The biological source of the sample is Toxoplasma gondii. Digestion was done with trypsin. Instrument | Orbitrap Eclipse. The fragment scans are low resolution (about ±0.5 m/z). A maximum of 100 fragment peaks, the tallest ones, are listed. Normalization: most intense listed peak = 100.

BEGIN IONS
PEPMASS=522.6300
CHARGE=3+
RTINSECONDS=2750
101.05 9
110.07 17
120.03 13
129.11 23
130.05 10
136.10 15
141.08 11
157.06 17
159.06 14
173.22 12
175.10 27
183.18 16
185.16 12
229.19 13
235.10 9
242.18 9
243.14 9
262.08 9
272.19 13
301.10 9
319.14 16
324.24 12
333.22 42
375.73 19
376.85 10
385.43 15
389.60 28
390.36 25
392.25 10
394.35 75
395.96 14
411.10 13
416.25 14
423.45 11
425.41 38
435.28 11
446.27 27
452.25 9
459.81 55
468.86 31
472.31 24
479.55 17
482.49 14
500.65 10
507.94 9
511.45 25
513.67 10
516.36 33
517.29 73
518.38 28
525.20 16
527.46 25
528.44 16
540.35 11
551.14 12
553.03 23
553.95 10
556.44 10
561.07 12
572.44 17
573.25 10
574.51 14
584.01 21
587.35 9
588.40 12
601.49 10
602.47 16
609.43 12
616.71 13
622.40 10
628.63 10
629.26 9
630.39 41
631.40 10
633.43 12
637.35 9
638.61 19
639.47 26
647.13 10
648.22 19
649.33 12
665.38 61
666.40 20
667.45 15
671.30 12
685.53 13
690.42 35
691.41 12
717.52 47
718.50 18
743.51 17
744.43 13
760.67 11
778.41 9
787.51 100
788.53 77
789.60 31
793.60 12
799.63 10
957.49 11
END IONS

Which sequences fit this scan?
ELREHLASLALASR (99%)

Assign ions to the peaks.
110.07 is imm(H), 175.10 is y1, 243.14 is b2, 262.08 is y2, 333.22 is y3, 425.41 is b7 2+, 446.27 is y4, 459.81 is b8-H2O 2+, 468.86 is b8 2+, 517.29 is y5, 518.38 is y5 iso1, 561.07 is b10 2+, 630.39 is y6, 631.40 is y6 iso1, 665.38 is b5, 666.40 is b5 iso1, 717.52 is y7, 718.50 is y7 iso1, 778.41 is b6

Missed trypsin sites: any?
1 altogether: after R3.

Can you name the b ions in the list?
b2, b5, b6, b7, b8 and b10.

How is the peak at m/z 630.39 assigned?
The peak at m/z 630.39 is y6: the last 6 residues (LALASR), charge 1+.

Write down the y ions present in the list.
y1, y2, y3, y4, y5, y6 and y7.